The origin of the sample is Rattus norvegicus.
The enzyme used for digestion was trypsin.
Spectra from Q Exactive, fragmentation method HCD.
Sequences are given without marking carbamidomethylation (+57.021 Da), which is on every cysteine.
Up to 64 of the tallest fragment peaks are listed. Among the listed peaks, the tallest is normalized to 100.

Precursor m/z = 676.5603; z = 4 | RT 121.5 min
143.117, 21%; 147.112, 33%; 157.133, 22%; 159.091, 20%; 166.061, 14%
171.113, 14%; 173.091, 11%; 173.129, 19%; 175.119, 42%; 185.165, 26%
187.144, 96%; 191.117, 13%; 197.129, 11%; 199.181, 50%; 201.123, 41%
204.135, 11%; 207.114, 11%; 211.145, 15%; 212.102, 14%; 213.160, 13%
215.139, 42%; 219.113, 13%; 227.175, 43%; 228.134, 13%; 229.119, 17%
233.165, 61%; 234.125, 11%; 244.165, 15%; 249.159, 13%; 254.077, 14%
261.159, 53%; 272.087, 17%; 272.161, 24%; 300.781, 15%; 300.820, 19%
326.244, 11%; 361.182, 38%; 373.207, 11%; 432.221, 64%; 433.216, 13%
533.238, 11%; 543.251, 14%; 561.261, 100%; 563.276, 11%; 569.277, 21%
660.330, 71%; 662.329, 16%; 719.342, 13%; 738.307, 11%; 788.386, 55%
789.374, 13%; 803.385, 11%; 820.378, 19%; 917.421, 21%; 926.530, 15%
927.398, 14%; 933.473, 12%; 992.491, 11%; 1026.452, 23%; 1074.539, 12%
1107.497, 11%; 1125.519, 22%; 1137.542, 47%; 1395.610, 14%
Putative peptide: IFFAGTETASHWSGYMEGAVEAGER (90%)
Modified residues: none; Formula: C120H171N31O39S; Monoisotopic mass: 2702.2071 Da; Share of listed intensity explained: 35%; Cleavages seen: 8 of 24; Neutral mass: 2702.212 Da
What each peak is: y5 (561.26); y6 (660.33); y4 (432.22); a2 (233.17); y8 (788.39); b2 (261.16); y1 (175.12); y3 (361.18); y9 (917.42); imm W (159.09); y5-H2O (543.25); int GAV (228.13)